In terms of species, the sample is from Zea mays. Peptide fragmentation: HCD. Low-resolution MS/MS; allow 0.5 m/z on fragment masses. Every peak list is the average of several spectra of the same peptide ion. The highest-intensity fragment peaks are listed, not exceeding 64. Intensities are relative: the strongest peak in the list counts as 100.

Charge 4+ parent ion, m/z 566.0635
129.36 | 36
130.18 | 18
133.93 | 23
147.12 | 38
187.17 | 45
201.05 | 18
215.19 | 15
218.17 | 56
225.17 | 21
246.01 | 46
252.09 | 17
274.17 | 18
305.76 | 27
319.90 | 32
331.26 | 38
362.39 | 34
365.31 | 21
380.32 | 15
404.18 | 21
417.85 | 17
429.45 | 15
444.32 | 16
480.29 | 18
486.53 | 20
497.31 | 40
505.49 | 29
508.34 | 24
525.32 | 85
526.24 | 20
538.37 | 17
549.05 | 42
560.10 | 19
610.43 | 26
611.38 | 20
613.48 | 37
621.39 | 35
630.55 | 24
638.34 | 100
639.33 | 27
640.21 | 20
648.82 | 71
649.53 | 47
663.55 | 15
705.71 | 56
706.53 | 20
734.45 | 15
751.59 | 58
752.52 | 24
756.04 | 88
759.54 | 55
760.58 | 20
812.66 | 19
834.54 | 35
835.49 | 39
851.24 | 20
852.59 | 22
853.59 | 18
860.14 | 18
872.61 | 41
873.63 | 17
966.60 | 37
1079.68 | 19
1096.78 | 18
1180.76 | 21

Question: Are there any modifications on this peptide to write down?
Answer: Yes, it carries carbamidomethylation on C1.

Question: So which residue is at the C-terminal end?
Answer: K (lysine).

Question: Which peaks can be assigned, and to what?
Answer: y1 +K 147.12; y2 +A 218.17; y3 +L 331.26; y4 +I 444.32; y6 +SV 630.55; y7 +E 759.54; y7(2+) 380.32; y8 +I 872.61; y9(2+) +H 505.49; y10 +S 1096.78; y10(2+) 549.05; y11(2+) +E 613.48; y12(2+) +A 648.82; y13(2+) +L 705.71; y14(2+) +T 756.04; y15(2+) +L 812.66; y18(3+) +NHL 663.55; b2 +C[Carbamidomethyl]L 274.17; b4 +NH 525.32; b5 +L 638.34; b5(2+) 319.90; b7 +LT 852.59; y10-17 1079.68; b6-17 734.45; b7-17 835.49; b15(2+) or y16-18(2+) 860.14; b4 iso1 526.24; b5 iso1 639.33; y7 iso1 760.58; y8 iso1 873.63

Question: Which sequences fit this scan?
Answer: C[Carbamidomethyl]LNHLLTLAESHIESVILAK 0.99

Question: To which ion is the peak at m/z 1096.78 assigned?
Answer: You are looking at y10 at m/z 1096.78, which corresponds to the last 10 residues (SHIESVILAK), charge 1+.

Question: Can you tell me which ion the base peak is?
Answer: The ion b5 accounts for m/z 638.34: the first 5 residues (CLNHL), charge 1+.

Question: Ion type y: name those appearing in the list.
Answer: y1, y2, y3, y4, y6, y7, y8, y9, y10, y11, y12, y13, y14, y15 and y18.